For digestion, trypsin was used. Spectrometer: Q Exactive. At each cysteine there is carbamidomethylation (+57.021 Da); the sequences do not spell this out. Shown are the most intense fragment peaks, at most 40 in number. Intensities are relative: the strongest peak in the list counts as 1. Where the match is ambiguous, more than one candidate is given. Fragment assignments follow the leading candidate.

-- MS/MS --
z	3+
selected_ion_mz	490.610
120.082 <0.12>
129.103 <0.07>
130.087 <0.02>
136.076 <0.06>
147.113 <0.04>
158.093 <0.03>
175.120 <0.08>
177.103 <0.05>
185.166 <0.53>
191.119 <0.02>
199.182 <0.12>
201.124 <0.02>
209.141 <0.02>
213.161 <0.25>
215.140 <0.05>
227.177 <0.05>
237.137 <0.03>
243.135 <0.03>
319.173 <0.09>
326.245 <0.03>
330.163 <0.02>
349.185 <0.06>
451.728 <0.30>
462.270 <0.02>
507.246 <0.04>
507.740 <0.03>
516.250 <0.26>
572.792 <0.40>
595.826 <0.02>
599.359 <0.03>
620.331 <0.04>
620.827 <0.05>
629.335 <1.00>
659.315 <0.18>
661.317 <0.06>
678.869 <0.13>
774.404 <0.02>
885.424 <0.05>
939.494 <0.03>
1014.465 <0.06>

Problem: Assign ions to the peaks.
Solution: y(1) = 175.120 | y(3) = 319.173 | y(6) = 659.315 | y(6)++ = 330.163 | y(8)++ = 451.728 | y(9)++ = 516.250 | y(10)++ = 572.792 | y(11)++ = 629.335 | y(12)++ = 678.869 | b(2) = 213.161 | b(3) = 326.245 | y(1)-NH3 = 158.093 | y(8)-NH3 = 885.424 | y(9)-NH3 = 1014.465 | y(9)-H2O++ = 507.246 | y(9)-NH3++ = 507.740 | y(11)-H2O++ = 620.331 | y(11)-NH3++ = 620.827 | a(2) = 185.166 | int(LL-CO) = 199.182 | int(LE-CO) = 215.140 | int(LL) = 227.177 | int(LE) = 243.135

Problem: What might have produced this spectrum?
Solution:
1. LVLLESRPNESGR (0.99)